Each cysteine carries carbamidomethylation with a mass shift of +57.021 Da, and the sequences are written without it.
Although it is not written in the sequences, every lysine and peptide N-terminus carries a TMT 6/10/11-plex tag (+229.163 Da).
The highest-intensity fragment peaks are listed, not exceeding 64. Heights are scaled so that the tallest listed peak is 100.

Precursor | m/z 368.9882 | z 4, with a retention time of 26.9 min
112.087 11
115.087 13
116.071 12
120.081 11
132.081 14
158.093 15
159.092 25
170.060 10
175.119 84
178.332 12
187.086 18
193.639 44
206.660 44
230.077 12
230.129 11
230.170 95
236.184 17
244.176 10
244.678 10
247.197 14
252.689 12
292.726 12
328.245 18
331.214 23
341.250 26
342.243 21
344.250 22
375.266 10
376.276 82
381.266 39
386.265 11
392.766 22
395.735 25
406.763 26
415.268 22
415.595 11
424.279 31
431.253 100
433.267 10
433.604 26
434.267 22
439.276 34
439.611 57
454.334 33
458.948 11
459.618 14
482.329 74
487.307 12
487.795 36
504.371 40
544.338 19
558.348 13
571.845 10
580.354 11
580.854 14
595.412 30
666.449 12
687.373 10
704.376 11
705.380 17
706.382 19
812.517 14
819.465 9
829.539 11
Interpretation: RLLAEKER
Match probability: 0.99
Mods: only the fixed ones; Molecular formula: C59[13C]8H119N17[15N]2O17; Calculated monoisotopic mass: 1471.9240 Da; Share of listed intensity explained: 41%; Backbone bonds with an ion: 6 of 7; Protein match: Prelamin-A/C (LMNA, P02545); Residues: 336-343; Order not shown by the fragments: K6-E7
Annotation:
175.119 y1
331.214 y3++
395.735 y4++
431.253 y5++
487.795 y6++
544.338 y7++
193.639 b1++
342.243 b4++
812.517 b5
406.763 b5++
158.093 y1-NH3
482.329 b2-NH3
595.412 b3-NH3
666.449 b4-NH3
558.348 int AEK
112.087 imm(R-NH3)
230.170 whole tag

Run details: Species sampled: Homo sapiens. Conditions of this sample: material: cultured cells. Enzyme: trypsin. Measured on Orbitrap Fusion Lumos (HCD).